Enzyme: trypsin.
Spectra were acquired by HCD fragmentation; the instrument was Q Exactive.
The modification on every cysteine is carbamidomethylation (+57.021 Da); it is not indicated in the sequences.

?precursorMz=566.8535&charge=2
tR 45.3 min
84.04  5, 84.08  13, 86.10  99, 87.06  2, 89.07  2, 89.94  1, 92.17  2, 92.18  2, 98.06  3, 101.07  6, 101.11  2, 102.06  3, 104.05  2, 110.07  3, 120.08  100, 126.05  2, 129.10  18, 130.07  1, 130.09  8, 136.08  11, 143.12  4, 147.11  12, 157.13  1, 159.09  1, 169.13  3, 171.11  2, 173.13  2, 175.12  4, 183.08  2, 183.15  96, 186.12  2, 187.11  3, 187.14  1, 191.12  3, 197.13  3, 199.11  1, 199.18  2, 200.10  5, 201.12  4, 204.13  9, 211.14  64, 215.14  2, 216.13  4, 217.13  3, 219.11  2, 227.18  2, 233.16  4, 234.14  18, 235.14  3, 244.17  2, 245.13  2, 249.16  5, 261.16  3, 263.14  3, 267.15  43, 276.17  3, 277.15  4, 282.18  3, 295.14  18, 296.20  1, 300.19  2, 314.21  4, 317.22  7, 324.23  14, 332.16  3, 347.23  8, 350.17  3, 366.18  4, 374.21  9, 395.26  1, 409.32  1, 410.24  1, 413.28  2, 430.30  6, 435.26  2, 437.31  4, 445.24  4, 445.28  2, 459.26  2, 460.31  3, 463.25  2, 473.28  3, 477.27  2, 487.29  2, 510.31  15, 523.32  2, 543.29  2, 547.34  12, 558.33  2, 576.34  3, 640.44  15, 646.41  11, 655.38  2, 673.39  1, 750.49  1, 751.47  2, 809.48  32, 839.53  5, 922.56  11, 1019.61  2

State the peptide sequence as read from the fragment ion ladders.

Precursor (2+) at m/z 566.8535: neutral mass 1131.692 Da.

We read the y series from the C-terminus, starting from water plus a proton (19.018):
y1 147.11: +128.09 = K
y2 234.14: +87.03 = S
y3 347.23: +113.09 = L/I
y4 460.31: +113.08 = L/I
y5 547.34: +87.03 = S
y6 646.41: +99.07 = V
y7 809.48: +163.07 = Y
y8 922.56: +113.08 = L/I
y9 1019.61: +97.05 = P
From the last y ion to the intact peptide (MH+): 113.09 = L/I

We read the b series from the N-terminus, starting from a proton (1.007):
b2 211.14: +210.13 = possibly L/I + P
b3 324.23: +113.09 = L/I
b4 487.29: +163.06 = Y
b6 673.39: +186.10 = possibly S + V

It matches LPIYVSLLSK, which is 1131.690 Da by calculation. The ladders do not distinguish L from I.

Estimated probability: 0.99
Fragment matches: y1 at 147.11 | y2 at 234.14 | y3 at 347.23 | y4 at 460.31 | y5 at 547.34 | y6 at 646.41 | y7 at 809.48 | y8 at 922.56 | y9 at 1019.61 | y9(2+) at 510.31 | b2 at 211.14 | b3 at 324.23 | b4 at 487.29 | b6 at 673.39 | y1-H2O at 129.10 | y1-NH3 at 130.09 | y2-H2O at 216.13 | b6-H2O at 655.38 | a2 at 183.15 | int(SL-CO) at 173.13 | int(VS) at 187.11 | int(LL-CO) at 199.18 | int(SL) at 201.12 | int(LL) at 227.18 | int(YV-CO) at 235.14 | int(IY-CO) at 249.16 | int(YV) at 263.14 | int(IY) at 277.15 | int(VSL-H2O) at 282.18 | int(SLL-H2O) at 296.20 | int(VSL) at 300.19 | int(SLL) at 314.21 | int(YVS-H2O) at 332.16 | int(YVS) at 350.17 | int(PIY) at 374.21 | int(VSLL) at 413.28 | int(IYVS) at 463.25 | int(PIYV) at 473.28 | imm K-NH3 at 84.08 | imm L/I at 86.10 | imm K at 101.11 | imm Y at 136.08
Probable second peptide in the scan: FFAQPILLGK, charge 2, m/z 567.34; its peaks: y2 at 204.13 | b2 at 295.14 | y3 at 317.22 | b3 at 366.18 | y4 at 430.30 | y6 at 640.44 | y8 at 839.53